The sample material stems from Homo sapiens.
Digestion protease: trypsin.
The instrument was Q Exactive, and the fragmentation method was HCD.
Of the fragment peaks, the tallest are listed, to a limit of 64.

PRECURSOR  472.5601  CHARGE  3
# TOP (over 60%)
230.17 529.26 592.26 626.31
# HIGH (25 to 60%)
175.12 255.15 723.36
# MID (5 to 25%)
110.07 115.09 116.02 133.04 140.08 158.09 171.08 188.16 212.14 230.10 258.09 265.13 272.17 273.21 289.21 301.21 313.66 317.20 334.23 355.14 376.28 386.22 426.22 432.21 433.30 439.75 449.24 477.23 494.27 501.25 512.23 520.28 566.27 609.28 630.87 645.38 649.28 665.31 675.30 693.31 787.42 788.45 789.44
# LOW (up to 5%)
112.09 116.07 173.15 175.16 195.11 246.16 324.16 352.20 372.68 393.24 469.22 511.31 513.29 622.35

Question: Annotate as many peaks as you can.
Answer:
175.12  y1+
272.17  y2+
432.21  y3+
529.26  y4+
265.13  y4++
626.31  y5+
313.66  y5++
723.36  y6+
317.20  b1+
477.23  b2+
592.26  b3+
693.31  b4+
158.09  y1-NH3+
255.15  y2-NH3+
512.23  y4-NH3+
609.28  y5-NH3+
675.30  b4-H2O+
289.21  a1+
449.24  a2+
665.31  a4+
195.11  int(PP)
230.10  int(PC[Carbamidomethyl]-CO)
258.09  int(PC[Carbamidomethyl])
355.14  int(PPC[Carbamidomethyl])
112.09  R-NH3 immonium
133.04  C(cam) immonium
230.17  cleaved tag

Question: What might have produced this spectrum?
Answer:
- [TMT6plex]-SC[Carbamidomethyl]DTPPPC[Carbamidomethyl]PR	0.99